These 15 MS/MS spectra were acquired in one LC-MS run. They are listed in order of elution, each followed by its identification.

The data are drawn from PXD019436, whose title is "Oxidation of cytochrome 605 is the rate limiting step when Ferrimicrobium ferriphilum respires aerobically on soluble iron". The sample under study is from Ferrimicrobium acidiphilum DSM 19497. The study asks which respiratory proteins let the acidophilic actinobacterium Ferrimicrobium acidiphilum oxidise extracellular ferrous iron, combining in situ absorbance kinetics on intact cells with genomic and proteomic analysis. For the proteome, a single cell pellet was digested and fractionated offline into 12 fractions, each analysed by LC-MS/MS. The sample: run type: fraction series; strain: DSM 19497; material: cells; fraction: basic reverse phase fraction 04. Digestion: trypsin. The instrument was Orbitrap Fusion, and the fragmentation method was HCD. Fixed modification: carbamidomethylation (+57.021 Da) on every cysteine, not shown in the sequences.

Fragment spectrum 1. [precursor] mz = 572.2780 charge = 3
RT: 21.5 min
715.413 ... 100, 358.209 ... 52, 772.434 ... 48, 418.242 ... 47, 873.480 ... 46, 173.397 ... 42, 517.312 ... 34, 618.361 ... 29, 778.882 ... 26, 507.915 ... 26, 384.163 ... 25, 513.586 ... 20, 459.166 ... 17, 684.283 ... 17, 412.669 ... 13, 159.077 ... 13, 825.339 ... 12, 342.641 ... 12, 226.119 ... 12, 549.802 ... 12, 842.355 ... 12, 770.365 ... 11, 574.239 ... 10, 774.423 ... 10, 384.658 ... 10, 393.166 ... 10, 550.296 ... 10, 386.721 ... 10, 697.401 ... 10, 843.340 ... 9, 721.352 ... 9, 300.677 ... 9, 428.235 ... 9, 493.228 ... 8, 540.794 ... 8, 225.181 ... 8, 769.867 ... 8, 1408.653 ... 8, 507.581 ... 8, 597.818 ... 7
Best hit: GTPSCGGPQTGPTVTAAR
P(correct): 90%
Identified fragments:
715.413 ... 100 <y7>, 358.209 ... 52 <y7++>, 772.434 ... 48 <y8>, 418.242 ... 47 <y4>, 873.480 ... 46 <y9>, 173.397 ... 42 <unknown>, 517.312 ... 34 <y5>, 618.361 ... 29 <y6>, 778.882 ... 26 <y16++>, 507.915 ... 26 <unknown>, 384.163 ... 25 <unknown>, 513.586 ... 20 <unknown>, 459.166 ... 17 <int(PSCGG)>, 684.283 ... 17 <unknown>, 412.669 ... 13 <unknown>, 159.077 ... 13 <b2>, 825.339 ... 12 <unknown>, 342.641 ... 12 <unknown>, 226.119 ... 12 <int(PQ)>, 549.802 ... 12 <y11++>, 842.355 ... 12 <b9>, 770.365 ... 11 <y16-NH3++>, 574.239 ... 10 <unknown>, 774.423 ... 10 <unknown>, 384.658 ... 10 <unknown>, 393.166 ... 10 <unknown>, 550.296 ... 10 <unknown>, 386.721 ... 10 <y8++>, 697.401 ... 10 <y7-H2O>, 843.340 ... 9 <unknown>, 721.352 ... 9 <y15-H2O++>, 300.677 ... 9 <y6-H2O++>, 428.235 ... 9 <unknown>, 493.228 ... 8 <unknown>, 540.794 ... 8 <y11-H2O++>, 225.181 ... 8 <unknown>, 769.867 ... 8 <unknown>, 1408.653 ... 8 <unknown>, 507.581 ... 8 <unknown>, 597.818 ... 7 <y13-H2O++>

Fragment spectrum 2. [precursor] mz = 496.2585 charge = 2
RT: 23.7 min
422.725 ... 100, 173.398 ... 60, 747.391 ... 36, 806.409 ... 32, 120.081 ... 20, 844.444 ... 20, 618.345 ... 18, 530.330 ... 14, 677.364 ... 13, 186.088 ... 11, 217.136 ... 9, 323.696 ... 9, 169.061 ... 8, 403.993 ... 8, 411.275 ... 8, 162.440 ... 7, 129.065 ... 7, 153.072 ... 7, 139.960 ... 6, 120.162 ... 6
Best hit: FPETAEVAK
P(correct): 90%
Identified fragments:
422.725 ... 100 <y8++>, 173.398 ... 60 <unknown>, 747.391 ... 36 <y7>, 806.409 ... 32 <unknown>, 120.081 ... 20 <imm(F)>, 844.444 ... 20 <y8>, 618.345 ... 18 <y6>, 530.330 ... 14 <unknown>, 677.364 ... 13 <unknown>, 186.088 ... 11 <unknown>, 217.136 ... 9 <a2>, 323.696 ... 9 <unknown>, 169.061 ... 8 <unknown>, 403.993 ... 8 <unknown>, 411.275 ... 8 <unknown>, 162.440 ... 7 <unknown>, 129.065 ... 7 <unknown>, 153.072 ... 7 <unknown>, 139.960 ... 6 <unknown>, 120.162 ... 6 <unknown>

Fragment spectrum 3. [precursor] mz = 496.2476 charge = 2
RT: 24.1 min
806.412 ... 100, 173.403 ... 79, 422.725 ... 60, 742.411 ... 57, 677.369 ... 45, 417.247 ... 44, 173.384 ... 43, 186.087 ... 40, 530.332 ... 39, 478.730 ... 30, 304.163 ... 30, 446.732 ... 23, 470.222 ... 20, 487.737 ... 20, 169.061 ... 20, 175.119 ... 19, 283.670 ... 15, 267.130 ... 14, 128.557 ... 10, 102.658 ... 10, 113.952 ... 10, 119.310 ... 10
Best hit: GQEM(+15.99)LLER
P(correct): 99%
Identified fragments:
806.412 ... 100 <y6>, 173.403 ... 79 <unknown>, 422.725 ... 60 <unknown>, 742.411 ... 57 <y6-CH4SO>, 677.369 ... 45 <y5>, 417.247 ... 44 <y3>, 173.384 ... 43 <unknown>, 186.087 ... 40 <b2>, 530.332 ... 39 <y4>, 478.730 ... 30 <unknown>, 304.163 ... 30 <y2>, 446.732 ... 23 <unknown>, 470.222 ... 20 <unknown>, 487.737 ... 20 <precursor-NH3++>, 169.061 ... 20 <b2-NH3>, 175.119 ... 19 <y1>, 283.670 ... 15 <unknown>, 267.130 ... 14 <unknown>, 128.557 ... 10 <unknown>, 102.658 ... 10 <unknown>, 113.952 ... 10 <unknown>, 119.310 ... 10 <unknown>

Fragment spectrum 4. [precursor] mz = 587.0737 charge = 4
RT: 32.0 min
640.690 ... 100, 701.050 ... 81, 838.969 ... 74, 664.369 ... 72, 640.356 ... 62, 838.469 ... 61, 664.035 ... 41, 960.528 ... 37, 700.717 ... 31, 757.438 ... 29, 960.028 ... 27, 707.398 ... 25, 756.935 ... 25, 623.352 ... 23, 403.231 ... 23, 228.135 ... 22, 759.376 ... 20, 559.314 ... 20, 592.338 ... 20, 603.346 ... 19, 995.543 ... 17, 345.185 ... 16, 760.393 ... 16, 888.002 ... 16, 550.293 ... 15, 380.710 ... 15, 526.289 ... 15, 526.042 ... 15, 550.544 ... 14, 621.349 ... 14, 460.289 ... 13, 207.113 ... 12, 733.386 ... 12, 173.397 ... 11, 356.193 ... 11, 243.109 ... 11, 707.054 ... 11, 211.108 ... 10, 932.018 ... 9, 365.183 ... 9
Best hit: LNQAGSVYVTRPSLVHYIATR
P(correct): 99%
Identified fragments:
640.690 ... 100 <y17+++ M+1>, 701.050 ... 81 <unknown>, 838.969 ... 74 <y14++ M+1>, 664.369 ... 72 <y18+++ M+1>, 640.356 ... 62 <y17+++>, 838.469 ... 61 <y14++>, 664.035 ... 41 <y18+++>, 960.528 ... 37 <y17++ M+1>, 700.717 ... 31 <unknown>, 757.438 ... 29 <y13++ M+1>, 960.028 ... 27 <y17++>, 707.398 ... 25 <y12++>, 756.935 ... 25 <y13++>, 623.352 ... 23 <y5>, 403.231 ... 23 <unknown>, 228.135 ... 22 <b2>, 759.376 ... 20 <unknown>, 559.314 ... 20 <y14+++>, 592.338 ... 20 <y15+++>, 603.346 ... 19 <unknown>, 995.543 ... 17 <y18++>, 345.185 ... 16 <unknown>, 760.393 ... 16 <unknown>, 888.002 ... 16 <y15++>, 550.293 ... 15 <unknown>, 380.710 ... 15 <y6++>, 526.289 ... 15 <unknown>, 526.042 ... 15 <unknown>, 550.544 ... 14 <unknown>, 621.349 ... 14 <y16+++>, 460.289 ... 13 <y4>, 207.113 ... 12 <unknown>, 733.386 ... 12 <unknown>, 173.397 ... 11 <unknown>, 356.193 ... 11 <b3>, 243.109 ... 11 <unknown>, 707.054 ... 11 <unknown>, 211.108 ... 10 <b2-NH3>, 932.018 ... 9 <unknown>, 365.183 ... 9 <unknown>

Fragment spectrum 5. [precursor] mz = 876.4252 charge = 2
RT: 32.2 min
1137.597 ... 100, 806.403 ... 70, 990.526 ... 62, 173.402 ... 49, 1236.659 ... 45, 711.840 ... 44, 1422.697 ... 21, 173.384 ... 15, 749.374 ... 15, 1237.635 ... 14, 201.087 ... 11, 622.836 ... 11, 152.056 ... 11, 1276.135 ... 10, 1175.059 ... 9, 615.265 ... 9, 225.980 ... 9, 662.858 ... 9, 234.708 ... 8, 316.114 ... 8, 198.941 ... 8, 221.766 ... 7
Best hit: AEEGEVFIAGGVESTTR
P(correct): 90%
Identified fragments:
1137.597 ... 100 <y11>, 806.403 ... 70 <y8>, 990.526 ... 62 <y10>, 173.402 ... 49 <unknown>, 1236.659 ... 45 <y12>, 711.840 ... 44 <unknown>, 1422.697 ... 21 <y14>, 173.384 ... 15 <unknown>, 749.374 ... 15 <y7>, 1237.635 ... 14 <unknown>, 201.087 ... 11 <b2>, 622.836 ... 11 <unknown>, 152.056 ... 11 <unknown>, 1276.135 ... 10 <unknown>, 1175.059 ... 9 <unknown>, 615.265 ... 9 <b6>, 225.980 ... 9 <unknown>, 662.858 ... 9 <unknown>, 234.708 ... 8 <unknown>, 316.114 ... 8 <int(EEG)>, 198.941 ... 8 <unknown>, 221.766 ... 7 <unknown>

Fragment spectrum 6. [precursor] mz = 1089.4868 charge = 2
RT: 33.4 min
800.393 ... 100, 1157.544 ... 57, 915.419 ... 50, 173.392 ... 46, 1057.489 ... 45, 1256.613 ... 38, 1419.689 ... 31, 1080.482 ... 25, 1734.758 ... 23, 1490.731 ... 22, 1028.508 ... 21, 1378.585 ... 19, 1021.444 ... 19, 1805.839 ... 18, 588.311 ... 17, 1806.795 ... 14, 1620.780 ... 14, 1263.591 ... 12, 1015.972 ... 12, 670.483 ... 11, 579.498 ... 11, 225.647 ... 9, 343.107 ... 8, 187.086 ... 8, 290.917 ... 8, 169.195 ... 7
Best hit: M(+15.99)PGAADEAYVEIDPDNGEIR
P(correct): 99%
Identified fragments:
800.393 ... 100 <y7>, 1157.544 ... 57 <y10>, 915.419 ... 50 <y8>, 173.392 ... 46 <unknown>, 1057.489 ... 45 <precursor-CH4SO++>, 1256.613 ... 38 <y11>, 1419.689 ... 31 <y12>, 1080.482 ... 25 <precursor-H2O++>, 1734.758 ... 23 <y15>, 1490.731 ... 22 <y13>, 1028.508 ... 21 <y9>, 1378.585 ... 19 <b13>, 1021.444 ... 19 <b10>, 1805.839 ... 18 <y16>, 588.311 ... 17 <y5>, 1806.795 ... 14 <unknown>, 1620.780 ... 14 <unknown>, 1263.591 ... 12 <unknown>, 1015.972 ... 12 <y19++>, 670.483 ... 11 <unknown>, 579.498 ... 11 <unknown>, 225.647 ... 9 <unknown>, 343.107 ... 8 <unknown>, 187.086 ... 8 <unknown>, 290.917 ... 8 <unknown>, 169.195 ... 7 <unknown>

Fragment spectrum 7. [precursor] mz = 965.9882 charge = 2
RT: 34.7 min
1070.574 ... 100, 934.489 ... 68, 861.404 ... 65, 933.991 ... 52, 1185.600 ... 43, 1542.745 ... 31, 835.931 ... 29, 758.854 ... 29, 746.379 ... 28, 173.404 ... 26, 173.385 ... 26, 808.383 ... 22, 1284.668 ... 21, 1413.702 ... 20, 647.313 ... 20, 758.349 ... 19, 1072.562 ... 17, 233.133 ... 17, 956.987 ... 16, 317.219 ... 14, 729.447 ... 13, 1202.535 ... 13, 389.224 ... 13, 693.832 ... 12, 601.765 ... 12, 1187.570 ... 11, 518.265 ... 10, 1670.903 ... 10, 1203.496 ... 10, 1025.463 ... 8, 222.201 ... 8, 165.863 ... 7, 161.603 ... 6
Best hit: M(+15.99)LKEEVDPEDIAEVVAK
P(correct): 99%
Identified fragments:
1070.574 ... 100 <y10>, 934.489 ... 68 <precursor-CH4SO++ M+1>, 861.404 ... 65 <b7>, 933.991 ... 52 <precursor-CH4SO++>, 1185.600 ... 43 <y11>, 1542.745 ... 31 <y14>, 835.931 ... 29 <y15++>, 758.854 ... 29 <b13++ M+1>, 746.379 ... 28 <b6>, 173.404 ... 26 <unknown>, 173.385 ... 26 <unknown>, 808.383 ... 22 <unknown>, 1284.668 ... 21 <y12>, 1413.702 ... 20 <y13>, 647.313 ... 20 <b5>, 758.349 ... 19 <b13++>, 1072.562 ... 17 <unknown>, 233.133 ... 17 <a2>, 956.987 ... 16 <precursor-H2O++>, 317.219 ... 14 <y3>, 729.447 ... 13 <y7>, 1202.535 ... 13 <b10>, 389.224 ... 13 <b3>, 693.832 ... 12 <b12++>, 601.765 ... 12 <b10++>, 1187.570 ... 11 <unknown>, 518.265 ... 10 <b4>, 1670.903 ... 10 <unknown>, 1203.496 ... 10 <unknown>, 1025.463 ... 8 <unknown>, 222.201 ... 8 <unknown>, 165.863 ... 7 <unknown>, 161.603 ... 6 <unknown>

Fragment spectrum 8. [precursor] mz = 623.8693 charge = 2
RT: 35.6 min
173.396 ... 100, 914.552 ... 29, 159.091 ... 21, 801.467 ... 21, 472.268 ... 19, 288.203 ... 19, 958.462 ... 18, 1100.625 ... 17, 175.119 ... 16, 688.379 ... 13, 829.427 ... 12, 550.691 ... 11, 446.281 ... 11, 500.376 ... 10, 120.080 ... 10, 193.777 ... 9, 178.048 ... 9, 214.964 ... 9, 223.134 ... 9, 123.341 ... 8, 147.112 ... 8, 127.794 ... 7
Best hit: FLRDGVILWK
P(correct): 90%
Identified fragments:
173.396 ... 100 <unknown>, 914.552 ... 29 <b8>, 159.091 ... 21 <imm(W)>, 801.467 ... 21 <b7>, 472.268 ... 19 <unknown>, 288.203 ... 19 <unknown>, 958.462 ... 18 <unknown>, 1100.625 ... 17 <b9>, 175.119 ... 16 <unknown>, 688.379 ... 13 <b6>, 829.427 ... 12 <unknown>, 550.691 ... 11 <unknown>, 446.281 ... 11 <y3>, 500.376 ... 10 <unknown>, 120.080 ... 10 <imm(F)>, 193.777 ... 9 <unknown>, 178.048 ... 9 <unknown>, 214.964 ... 9 <unknown>, 223.134 ... 9 <unknown>, 123.341 ... 8 <unknown>, 147.112 ... 8 <y1>, 127.794 ... 7 <unknown>

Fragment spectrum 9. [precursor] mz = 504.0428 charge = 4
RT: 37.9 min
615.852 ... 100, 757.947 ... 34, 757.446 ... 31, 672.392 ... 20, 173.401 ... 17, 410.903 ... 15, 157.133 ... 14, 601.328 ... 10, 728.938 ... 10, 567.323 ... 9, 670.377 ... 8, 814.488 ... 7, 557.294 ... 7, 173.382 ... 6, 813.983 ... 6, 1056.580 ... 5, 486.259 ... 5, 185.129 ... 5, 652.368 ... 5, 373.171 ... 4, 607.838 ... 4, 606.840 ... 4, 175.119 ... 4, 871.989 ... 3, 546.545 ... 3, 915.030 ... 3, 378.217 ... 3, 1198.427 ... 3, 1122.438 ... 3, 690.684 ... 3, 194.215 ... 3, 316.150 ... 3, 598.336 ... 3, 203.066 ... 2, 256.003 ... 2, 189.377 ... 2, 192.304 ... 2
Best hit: ALSDLGLIPSTLREPFKR
P(correct): 90%
Identified fragments:
615.852 ... 100 <y10++>, 757.947 ... 34 <y13++ M+1>, 757.446 ... 31 <y13++>, 672.392 ... 20 <y11++>, 173.401 ... 17 <unknown>, 410.903 ... 15 <y10+++>, 157.133 ... 14 <a2>, 601.328 ... 10 <unknown>, 728.938 ... 10 <y12++>, 567.323 ... 9 <y9++>, 670.377 ... 8 <b7>, 814.488 ... 7 <y14++ M+1>, 557.294 ... 7 <b6>, 173.382 ... 6 <unknown>, 813.983 ... 6 <y14++>, 1056.580 ... 5 <unknown>, 486.259 ... 5 <unknown>, 185.129 ... 5 <b2>, 652.368 ... 5 <b7-H2O>, 373.171 ... 4 <int(SDLG)>, 607.838 ... 4 <unknown>, 606.840 ... 4 <y10-H2O++>, 175.119 ... 4 <y1>, 871.989 ... 3 <unknown>, 546.545 ... 3 <unknown>, 915.030 ... 3 <y16++>, 378.217 ... 3 <unknown>, 1198.427 ... 3 <unknown>, 1122.438 ... 3 <unknown>, 690.684 ... 3 <unknown>, 194.215 ... 3 <unknown>, 316.150 ... 3 <int(LSD)>, 598.336 ... 3 <unknown>, 203.066 ... 2 <int(SD)>, 256.003 ... 2 <unknown>, 189.377 ... 2 <unknown>, 192.304 ... 2 <unknown>

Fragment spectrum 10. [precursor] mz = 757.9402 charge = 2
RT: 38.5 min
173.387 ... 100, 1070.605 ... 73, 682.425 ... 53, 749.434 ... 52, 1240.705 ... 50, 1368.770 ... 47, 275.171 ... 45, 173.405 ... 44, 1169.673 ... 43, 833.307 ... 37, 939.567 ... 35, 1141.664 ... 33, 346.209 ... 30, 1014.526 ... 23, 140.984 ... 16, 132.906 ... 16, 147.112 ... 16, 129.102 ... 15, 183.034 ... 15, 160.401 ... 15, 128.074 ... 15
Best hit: RLIALDLGSMVAGAK
P(correct): 90%
Identified fragments:
173.387 ... 100 <unknown>, 1070.605 ... 73 <b10>, 682.425 ... 53 <b6>, 749.434 ... 52 <precursor-NH3++>, 1240.705 ... 50 <b12>, 1368.770 ... 47 <b14>, 275.171 ... 45 <y3>, 173.405 ... 44 <unknown>, 1169.673 ... 43 <b11>, 833.307 ... 37 <unknown>, 939.567 ... 35 <b9>, 1141.664 ... 33 <unknown>, 346.209 ... 30 <y4>, 1014.526 ... 23 <unknown>, 140.984 ... 16 <unknown>, 132.906 ... 16 <unknown>, 147.112 ... 16 <y1>, 129.102 ... 15 <y1-H2O>, 183.034 ... 15 <unknown>, 160.401 ... 15 <unknown>, 128.074 ... 15 <unknown>

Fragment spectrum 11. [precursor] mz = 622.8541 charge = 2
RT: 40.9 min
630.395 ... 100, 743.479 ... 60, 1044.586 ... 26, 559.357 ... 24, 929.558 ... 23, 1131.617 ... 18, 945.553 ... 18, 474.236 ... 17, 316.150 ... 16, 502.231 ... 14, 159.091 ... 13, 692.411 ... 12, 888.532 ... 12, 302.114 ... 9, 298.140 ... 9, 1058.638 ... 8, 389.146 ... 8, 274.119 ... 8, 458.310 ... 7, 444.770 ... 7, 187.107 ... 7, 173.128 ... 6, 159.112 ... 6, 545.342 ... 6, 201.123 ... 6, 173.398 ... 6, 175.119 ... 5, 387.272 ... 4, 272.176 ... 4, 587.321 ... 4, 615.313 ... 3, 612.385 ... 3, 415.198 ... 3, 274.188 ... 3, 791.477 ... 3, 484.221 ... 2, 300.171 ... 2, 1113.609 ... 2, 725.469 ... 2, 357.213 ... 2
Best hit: LSDWIATALVR
P(correct): 99%
Identified fragments:
630.395 ... 100 <y6>, 743.479 ... 60 <y7>, 1044.586 ... 26 <y9>, 559.357 ... 24 <y5>, 929.558 ... 23 <y8>, 1131.617 ... 18 <y10>, 945.553 ... 18 <unknown>, 474.236 ... 17 <a4>, 316.150 ... 16 <b3>, 502.231 ... 14 <b4>, 159.091 ... 13 <imm(W)>, 692.411 ... 12 <unknown>, 888.532 ... 12 <unknown>, 302.114 ... 9 <int(DW)>, 298.140 ... 9 <b3-H2O>, 1058.638 ... 8 <unknown>, 389.146 ... 8 <int(SDW)>, 274.119 ... 8 <int(DW-CO)>, 458.310 ... 7 <y4>, 444.770 ... 7 <unknown>, 187.107 ... 7 <unknown>, 173.128 ... 6 <a2>, 159.112 ... 6 <unknown>, 545.342 ... 6 <unknown>, 201.123 ... 6 <b2>, 173.398 ... 6 <unknown>, 175.119 ... 5 <y1>, 387.272 ... 4 <y3>, 272.176 ... 4 <int(WI-CO)>, 587.321 ... 4 <a5>, 615.313 ... 3 <b5>, 612.385 ... 3 <y6-H2O>, 415.198 ... 3 <int(DWI)>, 274.188 ... 3 <y2>, 791.477 ... 3 <unknown>, 484.221 ... 2 <b4-H2O>, 300.171 ... 2 <int(WI)>, 1113.609 ... 2 <y10-H2O>, 725.469 ... 2 <y7-H2O>, 357.213 ... 2 <int(IATA)>

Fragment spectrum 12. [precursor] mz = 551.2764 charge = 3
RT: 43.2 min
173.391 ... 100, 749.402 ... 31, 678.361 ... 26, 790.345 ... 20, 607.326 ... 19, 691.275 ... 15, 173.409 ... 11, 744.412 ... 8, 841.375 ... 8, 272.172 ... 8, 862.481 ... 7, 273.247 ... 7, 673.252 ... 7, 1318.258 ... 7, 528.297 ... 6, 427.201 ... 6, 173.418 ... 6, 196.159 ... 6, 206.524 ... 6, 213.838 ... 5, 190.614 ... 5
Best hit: TDM(+15.99)GGAAAVLAAMSTLR
P(correct): 90%
Identified fragments:
173.391 ... 100 <unknown>, 749.402 ... 31 <y7>, 678.361 ... 26 <y6>, 790.345 ... 20 <b9>, 607.326 ... 19 <y5>, 691.275 ... 15 <b8>, 173.409 ... 11 <unknown>, 744.412 ... 8 <unknown>, 841.375 ... 8 <unknown>, 272.172 ... 8 <unknown>, 862.481 ... 7 <y8>, 273.247 ... 7 <unknown>, 673.252 ... 7 <unknown>, 1318.258 ... 7 <unknown>, 528.297 ... 6 <unknown>, 427.201 ... 6 <unknown>, 173.418 ... 6 <unknown>, 196.159 ... 6 <unknown>, 206.524 ... 6 <unknown>, 213.838 ... 5 <unknown>, 190.614 ... 5 <unknown>

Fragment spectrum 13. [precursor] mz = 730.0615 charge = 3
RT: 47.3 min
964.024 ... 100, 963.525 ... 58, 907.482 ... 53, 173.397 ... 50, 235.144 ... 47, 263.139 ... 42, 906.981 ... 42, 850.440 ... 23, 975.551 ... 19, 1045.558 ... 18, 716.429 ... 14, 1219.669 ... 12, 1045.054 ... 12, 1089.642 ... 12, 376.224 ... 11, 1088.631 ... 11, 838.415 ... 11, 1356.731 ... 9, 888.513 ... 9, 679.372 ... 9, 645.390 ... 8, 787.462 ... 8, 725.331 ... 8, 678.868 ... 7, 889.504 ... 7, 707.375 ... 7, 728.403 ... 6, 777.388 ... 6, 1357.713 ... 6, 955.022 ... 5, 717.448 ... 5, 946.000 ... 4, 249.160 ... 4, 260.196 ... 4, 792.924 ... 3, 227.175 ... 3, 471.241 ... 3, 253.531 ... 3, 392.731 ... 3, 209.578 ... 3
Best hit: VYIIDEVHMLSTAASNALLK
P(correct): 99%
Identified fragments:
964.024 ... 100 <y18++ M+1>, 963.525 ... 58 <y18++>, 907.482 ... 53 <y17++ M+1>, 173.397 ... 50 <unknown>, 235.144 ... 47 <a2>, 263.139 ... 42 <b2>, 906.981 ... 42 <y17++>, 850.440 ... 23 <y16++>, 975.551 ... 19 <y10>, 1045.558 ... 18 <y19++ M+1>, 716.429 ... 14 <y7>, 1219.669 ... 12 <y12>, 1045.054 ... 12 <y19++>, 1089.642 ... 12 <y11 M+1>, 376.224 ... 11 <b3>, 1088.631 ... 11 <y11>, 838.415 ... 11 <unknown>, 1356.731 ... 9 <y13>, 888.513 ... 9 <y9>, 679.372 ... 9 <y13++ M+1>, 645.390 ... 8 <y6>, 787.462 ... 8 <y8>, 725.331 ... 8 <unknown>, 678.868 ... 7 <y13++>, 889.504 ... 7 <unknown>, 707.375 ... 7 <unknown>, 728.403 ... 6 <y14++>, 777.388 ... 6 <unknown>, 1357.713 ... 6 <unknown>, 955.022 ... 5 <unknown>, 717.448 ... 5 <unknown>, 946.000 ... 4 <unknown>, 249.160 ... 4 <unknown>, 260.196 ... 4 <y2>, 792.924 ... 3 <y15++>, 227.175 ... 3 <int(II)>, 471.241 ... 3 <unknown>, 253.531 ... 3 <unknown>, 392.731 ... 3 <unknown>, 209.578 ... 3 <unknown>

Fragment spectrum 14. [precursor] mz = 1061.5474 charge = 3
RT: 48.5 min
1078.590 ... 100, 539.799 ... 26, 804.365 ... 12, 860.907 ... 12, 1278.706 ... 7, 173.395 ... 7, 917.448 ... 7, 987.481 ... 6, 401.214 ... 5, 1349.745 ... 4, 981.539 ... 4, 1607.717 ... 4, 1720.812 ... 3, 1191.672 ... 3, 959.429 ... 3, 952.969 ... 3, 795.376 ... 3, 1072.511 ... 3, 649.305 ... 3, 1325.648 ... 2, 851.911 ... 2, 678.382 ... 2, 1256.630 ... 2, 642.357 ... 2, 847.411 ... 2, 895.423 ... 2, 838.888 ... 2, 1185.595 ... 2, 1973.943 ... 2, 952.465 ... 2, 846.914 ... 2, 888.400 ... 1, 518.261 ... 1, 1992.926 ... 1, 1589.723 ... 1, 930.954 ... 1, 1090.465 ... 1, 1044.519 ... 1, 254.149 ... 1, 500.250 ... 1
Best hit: ELFQMPYHPYTEALLASIPPLEGAIPER
P(correct): 90%
Identified fragments:
1078.590 ... 100 <y10>, 539.799 ... 26 <y10++>, 804.365 ... 12 <b13++>, 860.907 ... 12 <b14++>, 1278.706 ... 7 <y12>, 173.395 ... 7 <unknown>, 917.448 ... 7 <b15++>, 987.481 ... 6 <b17-H2O++>, 401.214 ... 5 <y3>, 1349.745 ... 4 <y13>, 981.539 ... 4 <y9>, 1607.717 ... 4 <b13>, 1720.812 ... 3 <b14>, 1191.672 ... 3 <y11>, 959.429 ... 3 <unknown>, 952.969 ... 3 <b16++>, 795.376 ... 3 <unknown>, 1072.511 ... 3 <unknown>, 649.305 ... 3 <b5>, 1325.648 ... 2 <unknown>, 851.911 ... 2 <unknown>, 678.382 ... 2 <unknown>, 1256.630 ... 2 <unknown>, 642.357 ... 2 <y6>, 847.411 ... 2 <unknown>, 895.423 ... 2 <unknown>, 838.888 ... 2 <unknown>, 1185.595 ... 2 <unknown>, 1973.943 ... 2 <b17-H2O>, 952.465 ... 2 <unknown>, 846.914 ... 2 <unknown>, 888.400 ... 1 <unknown>, 518.261 ... 1 <b4>, 1992.926 ... 1 <unknown>, 1589.723 ... 1 <b13-H2O>, 930.954 ... 1 <unknown>, 1090.465 ... 1 <unknown>, 1044.519 ... 1 <b18-NH3++>, 254.149 ... 1 <unknown>, 500.250 ... 1 <b4-H2O>

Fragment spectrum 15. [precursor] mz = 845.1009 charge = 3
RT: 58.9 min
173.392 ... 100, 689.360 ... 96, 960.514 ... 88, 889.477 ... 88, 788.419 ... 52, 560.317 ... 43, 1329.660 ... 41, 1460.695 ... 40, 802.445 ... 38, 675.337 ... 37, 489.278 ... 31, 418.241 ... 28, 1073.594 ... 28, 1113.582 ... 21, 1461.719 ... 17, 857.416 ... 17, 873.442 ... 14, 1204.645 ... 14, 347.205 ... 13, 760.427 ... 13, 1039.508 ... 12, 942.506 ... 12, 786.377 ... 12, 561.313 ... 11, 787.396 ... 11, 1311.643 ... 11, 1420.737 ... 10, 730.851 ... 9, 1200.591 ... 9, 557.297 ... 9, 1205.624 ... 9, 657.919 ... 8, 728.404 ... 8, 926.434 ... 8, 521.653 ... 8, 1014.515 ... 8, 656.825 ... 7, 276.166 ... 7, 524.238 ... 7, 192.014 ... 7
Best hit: LIDFGELPEVSEMIASLEAAAATR
P(correct): 99%
Identified fragments:
173.392 ... 100 <unknown>, 689.360 ... 96 <y7>, 960.514 ... 88 <y10>, 889.477 ... 88 <y9>, 788.419 ... 52 <b7>, 560.317 ... 43 <y6>, 1329.660 ... 41 <b12>, 1460.695 ... 40 <b13>, 802.445 ... 38 <y8>, 675.337 ... 37 <b6>, 489.278 ... 31 <b4>, 418.241 ... 28 <y4>, 1073.594 ... 28 <y11>, 1113.582 ... 21 <b10>, 1461.719 ... 17 <unknown>, 857.416 ... 17 <unknown>, 873.442 ... 14 <y17++>, 1204.645 ... 14 <y12>, 347.205 ... 13 <y3>, 760.427 ... 13 <a7>, 1039.508 ... 12 <unknown>, 942.506 ... 12 <y10-H2O>, 786.377 ... 12 <unknown>, 561.313 ... 11 <unknown>, 787.396 ... 11 <unknown>, 1311.643 ... 11 <b12-H2O>, 1420.737 ... 10 <unknown>, 730.851 ... 9 <unknown>, 1200.591 ... 9 <unknown>, 557.297 ... 9 <unknown>, 1205.624 ... 9 <unknown>, 657.919 ... 8 <unknown>, 728.404 ... 8 <unknown>, 926.434 ... 8 <unknown>, 521.653 ... 8 <unknown>, 1014.515 ... 8 <b9>, 656.825 ... 7 <unknown>, 276.166 ... 7 <y2>, 524.238 ... 7 <unknown>, 192.014 ... 7 <unknown>